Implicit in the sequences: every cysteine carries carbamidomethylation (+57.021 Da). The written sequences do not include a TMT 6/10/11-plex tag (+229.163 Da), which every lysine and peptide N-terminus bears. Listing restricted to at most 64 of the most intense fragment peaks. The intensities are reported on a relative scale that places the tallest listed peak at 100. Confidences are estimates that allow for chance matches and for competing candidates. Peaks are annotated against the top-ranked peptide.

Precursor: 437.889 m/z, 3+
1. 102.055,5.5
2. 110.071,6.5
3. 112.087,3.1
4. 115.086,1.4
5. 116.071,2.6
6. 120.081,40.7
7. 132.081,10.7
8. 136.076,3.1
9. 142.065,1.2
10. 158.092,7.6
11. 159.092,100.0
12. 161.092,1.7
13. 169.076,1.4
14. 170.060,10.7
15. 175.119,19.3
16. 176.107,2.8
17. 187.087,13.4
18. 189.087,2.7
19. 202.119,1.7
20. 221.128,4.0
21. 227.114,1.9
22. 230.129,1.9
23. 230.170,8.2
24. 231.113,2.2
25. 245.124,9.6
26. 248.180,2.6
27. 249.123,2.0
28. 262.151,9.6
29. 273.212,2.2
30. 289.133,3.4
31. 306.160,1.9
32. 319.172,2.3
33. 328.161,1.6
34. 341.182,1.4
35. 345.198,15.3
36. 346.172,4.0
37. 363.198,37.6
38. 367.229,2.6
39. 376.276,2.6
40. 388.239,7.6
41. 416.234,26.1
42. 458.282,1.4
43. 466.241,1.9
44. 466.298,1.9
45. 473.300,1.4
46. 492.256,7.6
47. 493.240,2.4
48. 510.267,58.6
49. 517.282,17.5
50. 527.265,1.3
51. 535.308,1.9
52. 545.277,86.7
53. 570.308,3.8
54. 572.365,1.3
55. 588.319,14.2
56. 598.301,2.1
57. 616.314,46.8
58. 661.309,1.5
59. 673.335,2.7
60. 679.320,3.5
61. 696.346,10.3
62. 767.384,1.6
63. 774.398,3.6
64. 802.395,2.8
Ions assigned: 175.119 is y1 +R, 262.151 is y2 +S, 363.198 is y3 +T, 510.267 is y4 +F, 696.346 is y5 +W, 767.384 is y6 +A, 345.198 is b1 +D, 416.234 is b2 +A, 545.277 is b3 +E, 616.314 is b4 +A, 802.395 is b5 +W, 158.092 is y1-NH3, 245.124 is y2-NH3, 346.172 is y3-NH3, 492.256 is y4-H2O, 493.240 is y4-NH3, 679.320 is y5-NH3, 527.265 is b3-H2O, 598.301 is b4-H2O, 388.239 is a2, 517.282 is a3, 588.319 is a4, 774.398 is a5, 161.092 is int TS-CO, 189.087 is int TS, 221.128 is int FT-CO, 231.113 is int FT-H2O, 249.123 is int FT, 102.055 is immonium E, 112.087 is immonium R-NH3, 120.081 is immonium F, 159.092 is immonium W, 230.170 is cleaved tag
Rank 1: DAEAWFTSR (confidence 0.99)
Molecular formula: C56[13C]4H87N14[15N]O18
Cleavages seen: 8 of 8
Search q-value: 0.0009
Source protein: Keratin, type I cytoskeletal 19 (KRT19, P08727)
Observed mass: 1310.645 Da
Residues whose order the peaks leave open: none

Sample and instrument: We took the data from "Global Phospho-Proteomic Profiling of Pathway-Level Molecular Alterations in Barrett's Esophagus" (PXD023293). The sample was prepared from Homo sapiens. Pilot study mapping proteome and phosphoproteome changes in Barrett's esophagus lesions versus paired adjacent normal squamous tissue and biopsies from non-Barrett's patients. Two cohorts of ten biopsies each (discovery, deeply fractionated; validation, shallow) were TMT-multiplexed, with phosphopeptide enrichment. The sample: material: esophageal biopsy; multiplexed: Barrett's esophagus, paired adjacent normal and non-Barrett's control biopsies. Digestion protease: trypsin. Spectra from Q Exactive HF-X. The software merged each recognised isotope cluster into one peak at charge 1.